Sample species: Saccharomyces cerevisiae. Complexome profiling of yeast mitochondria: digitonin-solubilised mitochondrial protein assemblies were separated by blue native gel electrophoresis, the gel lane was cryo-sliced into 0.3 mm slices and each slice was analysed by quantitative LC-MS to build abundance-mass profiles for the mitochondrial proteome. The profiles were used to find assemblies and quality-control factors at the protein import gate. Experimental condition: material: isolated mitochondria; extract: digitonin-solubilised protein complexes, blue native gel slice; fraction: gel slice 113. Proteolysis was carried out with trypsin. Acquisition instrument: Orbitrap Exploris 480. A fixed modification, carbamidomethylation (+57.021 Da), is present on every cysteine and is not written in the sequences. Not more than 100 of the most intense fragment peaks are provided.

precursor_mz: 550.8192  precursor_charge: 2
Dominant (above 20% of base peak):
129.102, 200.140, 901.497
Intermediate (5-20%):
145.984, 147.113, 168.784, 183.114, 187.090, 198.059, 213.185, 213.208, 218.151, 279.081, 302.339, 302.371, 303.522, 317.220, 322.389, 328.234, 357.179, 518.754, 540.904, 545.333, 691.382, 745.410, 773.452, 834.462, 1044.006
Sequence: AKGVEAIDVAK - 0.99
PTMs: none
Molecular formula: C48H85N13O16
Calculated mass: 1099.6237 Da
Mass error: +0.1 ppm
Bond coverage: 6 of 10
From protein: Glycine dehydrogenase (decarboxylating), mitochondrial (GCV2, P49095)
Position in protein: 895-905
Neutral mass: 1099.624 Da
Stretches of unproven order: A1-K2, G3-V4, E5-A6, I7-D8
Ions assigned: 129.102 y1-H2O; 147.113 y1; 183.114 b2-NH3; 200.140 b2; 218.151 y2; 317.220 y3; 357.179 int. GVEA; 545.333 y5; 745.410 y7; 901.497 y9